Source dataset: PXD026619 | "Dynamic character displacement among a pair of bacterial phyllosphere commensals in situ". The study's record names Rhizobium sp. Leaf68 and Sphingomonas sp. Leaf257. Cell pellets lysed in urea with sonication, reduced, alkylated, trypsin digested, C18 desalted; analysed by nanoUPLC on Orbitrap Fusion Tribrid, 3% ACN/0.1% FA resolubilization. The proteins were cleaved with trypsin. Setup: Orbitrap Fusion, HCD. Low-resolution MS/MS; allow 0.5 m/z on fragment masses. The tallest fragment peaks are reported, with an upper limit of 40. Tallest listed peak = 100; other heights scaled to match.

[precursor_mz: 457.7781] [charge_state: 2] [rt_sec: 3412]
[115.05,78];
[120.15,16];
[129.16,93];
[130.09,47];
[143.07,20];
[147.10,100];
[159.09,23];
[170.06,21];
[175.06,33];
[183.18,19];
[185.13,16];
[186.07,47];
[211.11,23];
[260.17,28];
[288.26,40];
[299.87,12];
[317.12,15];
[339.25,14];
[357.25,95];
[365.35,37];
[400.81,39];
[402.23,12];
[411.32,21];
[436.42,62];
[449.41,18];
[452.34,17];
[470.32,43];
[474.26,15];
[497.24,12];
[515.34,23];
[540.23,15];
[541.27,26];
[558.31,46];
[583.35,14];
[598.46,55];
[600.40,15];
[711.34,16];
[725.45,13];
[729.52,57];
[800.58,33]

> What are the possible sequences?
1. [+43.0058]-AAMKLPIK, 90%

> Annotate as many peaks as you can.
147.10 [y1+ +K]; 260.17 [y2+ +I]; 357.25 [y3+ +P]; 470.32 [y4+ +L]; 598.46 [y5+ +K]; 299.87 [y5++]; 729.52 [y6+ +M]; 365.35 [y6++]; 800.58 [y7+ +A]; 400.81 [y7++]; 115.05 [b1+ +[+43.0058]-A]; 186.07 [b2+ +A]; 317.12 [b3+ +M]; 558.31 [b5+ +KL]; 129.16 [y1-H2O+]; 339.25 [y3-H2O+]; 452.34 [y4-H2O+]; 540.23 [b5-H2O+]; 541.27 [b5-NH3+]

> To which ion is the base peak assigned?
The peak at m/z 147.10 is y1+: the last residue (K), charge 1+.

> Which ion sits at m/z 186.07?
The ion b2+ accounts for m/z 186.07: the first 2 residues (AA), charge 1+.

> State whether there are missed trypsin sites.
Count: 1. Location: after K4.